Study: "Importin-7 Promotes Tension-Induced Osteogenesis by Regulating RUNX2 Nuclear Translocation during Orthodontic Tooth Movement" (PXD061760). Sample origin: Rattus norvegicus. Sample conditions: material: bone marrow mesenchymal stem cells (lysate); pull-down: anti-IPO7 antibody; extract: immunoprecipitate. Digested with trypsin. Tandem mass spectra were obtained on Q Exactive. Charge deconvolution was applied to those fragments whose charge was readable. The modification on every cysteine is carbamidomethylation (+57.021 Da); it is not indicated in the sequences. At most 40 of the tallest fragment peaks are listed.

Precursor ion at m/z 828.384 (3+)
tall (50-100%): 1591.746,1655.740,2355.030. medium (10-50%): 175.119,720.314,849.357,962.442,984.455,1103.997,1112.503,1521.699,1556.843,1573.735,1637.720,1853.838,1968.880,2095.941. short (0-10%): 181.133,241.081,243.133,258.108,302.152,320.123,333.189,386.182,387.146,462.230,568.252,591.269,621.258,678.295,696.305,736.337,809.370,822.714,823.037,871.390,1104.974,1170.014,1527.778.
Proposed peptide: KMQQNIQELEEQLEEEESAR plus a sodium ion in place of a proton (+21.982 Da), site not determined
Match confidence: 90%
Protein's organism: Rattus norvegicus
Measured neutral mass: 2482.130 Da
Labelled peaks:
175.119  y1+
243.133  int(LE)
258.108  int(EQ)
333.189  y3+
462.230  y4+
591.269  y5+
720.314  y6+
822.714  precursor-NH3+++
849.357  y7+
962.442  y8+
984.455  y16++
1103.997  y18-NH3++
1112.503  y18++
1521.699  b12+
1853.838  y15+
2095.941  y17+
2355.030  y19+